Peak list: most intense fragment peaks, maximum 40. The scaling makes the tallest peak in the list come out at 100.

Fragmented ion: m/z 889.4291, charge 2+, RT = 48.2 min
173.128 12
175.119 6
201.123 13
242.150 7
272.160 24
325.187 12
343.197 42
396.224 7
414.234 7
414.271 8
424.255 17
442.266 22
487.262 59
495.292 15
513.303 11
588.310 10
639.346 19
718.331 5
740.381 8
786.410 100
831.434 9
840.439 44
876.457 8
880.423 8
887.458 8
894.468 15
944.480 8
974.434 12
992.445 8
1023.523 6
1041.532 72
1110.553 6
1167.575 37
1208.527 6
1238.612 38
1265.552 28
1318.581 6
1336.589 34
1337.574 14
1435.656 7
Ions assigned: 173.128 a2, 175.119 y1, 201.123 b2, 242.150 internal-VAA, 272.160 b3, 325.187 b4-18, 343.197 b4, 414.271 a5, 424.255 b5-18, 442.266 b5, 487.262 y5, 495.292 b6-18, 513.303 b6, 588.310 y6, 639.346 b8-98, 718.331 y15^2, 740.381 y17-98^2, 786.410 y8, 840.439 precursor-98^2, 880.423 precursor-18^2, 887.458 y9, 894.468 b11-98, 944.480 y10, 974.434 b11-18, 992.445 b11, 1023.523 y11-18, 1041.532 y11, 1110.553 y12-98, 1167.575 y13-98, 1208.527 y12, 1238.612 y14-98, 1265.552 y13, 1318.581 y14-18, 1336.589 y14, 1435.656 y15
Proposed sequence: TVAAVAGS(ph)PGTPTTPGSAR
Estimated probability: 0.99
Alternatives: none found
Molecular formula: C71H121N22O29P | Monoisotopic mass: 1776.8407 Da | Share of listed intensity explained: 94% | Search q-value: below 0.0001 | Observed mass: 1776.844 Da

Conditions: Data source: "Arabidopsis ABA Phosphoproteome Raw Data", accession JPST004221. The specimen is from Arabidopsis thaliana. Recorded for this sample: strain: Col-0; genotype: wild type; material: shoot; treatment: abscisic acid (ABA); dose: 50 µM; time: 90 min; extract: phosphopeptide enrichment (HAMMOC). The digesting enzyme was trypsin. Peptides were fragmented with HCD and the spectra were recorded on Q Exactive.